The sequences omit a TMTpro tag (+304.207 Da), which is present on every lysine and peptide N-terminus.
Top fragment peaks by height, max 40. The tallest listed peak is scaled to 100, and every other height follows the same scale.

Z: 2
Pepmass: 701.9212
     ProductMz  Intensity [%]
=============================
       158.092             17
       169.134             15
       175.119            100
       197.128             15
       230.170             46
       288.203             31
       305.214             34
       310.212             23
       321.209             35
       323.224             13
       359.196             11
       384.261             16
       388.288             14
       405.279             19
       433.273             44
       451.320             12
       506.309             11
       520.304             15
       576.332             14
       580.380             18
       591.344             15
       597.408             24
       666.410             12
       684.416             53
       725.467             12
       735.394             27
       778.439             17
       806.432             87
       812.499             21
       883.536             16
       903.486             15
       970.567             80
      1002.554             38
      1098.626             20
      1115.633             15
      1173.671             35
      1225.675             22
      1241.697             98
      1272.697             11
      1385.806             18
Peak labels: 175.119 is y_1; 806.432 is b_6; 970.567 is y_10; 433.273 is b_1; 1002.554 is b_8; 305.214 is tag ion; 288.203 is y_2; 735.394 is b_5; 597.408 is y_5; 310.212 is internal PVL; 812.499 is y_8; 405.279 is a_1; 580.380 is y_5-NH3; 778.439 is a_6; 158.092 is y_1-NH3; 384.261 is y_3-NH3; 883.536 is y_9; 169.134 is internal PV-CO; 903.486 is b_7; 520.304 is b_2; 197.128 is internal PV; 591.344 is b_3; 1115.633 is b_9; 725.467 is y_7
Interpretation: QSASGAPVLLR
Chance of being right: 0.99
Other possibilities: none
Intensity explained: 63%
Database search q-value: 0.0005
Protein match: Persulfide dioxygenase ETHE1, mitochondrial (Ethe1, Q9DCM0)
Residues: 16-26
Protein's organism: Mus musculus
Measured neutral mass: 1401.828 Da
Termini: one end was not made by the enzyme
Order not fixed by the main ion series: none

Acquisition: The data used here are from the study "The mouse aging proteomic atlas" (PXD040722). Source species: Mus musculus. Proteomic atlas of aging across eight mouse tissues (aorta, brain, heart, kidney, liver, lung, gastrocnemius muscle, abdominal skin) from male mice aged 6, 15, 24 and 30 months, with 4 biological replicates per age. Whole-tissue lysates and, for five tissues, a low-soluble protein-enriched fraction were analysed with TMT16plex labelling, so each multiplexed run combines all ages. The protein sample was treated with trypsin for digestion. Tandem mass spectra were obtained on Orbitrap Fusion Lumos.